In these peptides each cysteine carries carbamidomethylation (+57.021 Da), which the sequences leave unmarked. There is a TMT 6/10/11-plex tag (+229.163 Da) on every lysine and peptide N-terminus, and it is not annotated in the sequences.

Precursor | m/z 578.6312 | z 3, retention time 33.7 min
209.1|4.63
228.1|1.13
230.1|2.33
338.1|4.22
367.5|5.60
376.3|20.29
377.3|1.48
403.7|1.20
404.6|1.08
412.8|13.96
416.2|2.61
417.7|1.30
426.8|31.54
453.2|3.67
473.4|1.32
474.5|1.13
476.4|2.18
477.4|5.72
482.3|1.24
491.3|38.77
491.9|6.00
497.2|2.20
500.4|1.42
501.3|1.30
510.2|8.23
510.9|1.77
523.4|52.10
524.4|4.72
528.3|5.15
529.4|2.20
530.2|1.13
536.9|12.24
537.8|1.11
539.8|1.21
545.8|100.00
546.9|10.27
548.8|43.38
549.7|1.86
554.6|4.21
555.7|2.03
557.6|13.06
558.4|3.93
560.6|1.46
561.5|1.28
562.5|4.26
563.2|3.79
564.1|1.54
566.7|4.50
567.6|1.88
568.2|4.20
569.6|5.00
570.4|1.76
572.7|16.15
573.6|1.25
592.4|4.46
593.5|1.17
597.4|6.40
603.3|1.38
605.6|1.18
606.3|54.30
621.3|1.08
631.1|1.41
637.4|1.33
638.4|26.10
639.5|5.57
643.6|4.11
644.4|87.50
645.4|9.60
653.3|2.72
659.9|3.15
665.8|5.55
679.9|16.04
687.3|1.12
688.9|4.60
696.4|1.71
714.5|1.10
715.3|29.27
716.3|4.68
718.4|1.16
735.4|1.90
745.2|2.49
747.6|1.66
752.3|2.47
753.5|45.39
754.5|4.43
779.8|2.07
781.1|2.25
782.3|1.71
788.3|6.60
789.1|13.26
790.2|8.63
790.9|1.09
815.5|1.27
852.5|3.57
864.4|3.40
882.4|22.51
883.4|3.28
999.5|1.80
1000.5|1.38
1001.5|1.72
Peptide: GEIDAHEDS[Formyl]FK 90%
Molecular formula: C70[13C]8H118N16[15N]2O26 | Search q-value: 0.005 | From protein: Spectrin alpha chain, non-erythrocytic 1 (SPTAN1, Q13813) | Position in protein: 408-418 | Order not shown by the fragments: G1-E2, I3-D4
Peak assignments: y1 = 376.3, y2 = 523.4, y3 = 638.4, y4 = 753.5, y5 = 882.4, y6 2+ = 510.2, y7 2+ = 545.8, y9 2+ = 659.9, b2 = 416.2, b4 = 644.4, b5 = 715.3, b6 = 852.5, b6 2+ = 426.8, b7 2+ = 491.3, b8 2+ = 548.8, b9 2+ = 606.3, b10 2+ = 679.9, y5-H2O = 864.4, y7-H2O 2+ = 536.9, parent-H2O 3+ = 572.7, y1 isotope = 377.3, y2 isotope = 524.4, y3 isotope = 639.5, b4 isotope = 645.4, b5 isotope = 716.3, y4 isotope = 754.5, y5 isotope = 883.4

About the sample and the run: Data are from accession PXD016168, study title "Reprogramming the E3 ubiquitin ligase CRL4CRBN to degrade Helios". Source species: Homo sapiens. The digesting enzyme was trypsin. The measurements used Orbitrap Fusion Lumos as the mass spectrometer and CID for fragmentation. Expect fragment mass errors of up to 0.5 m/z.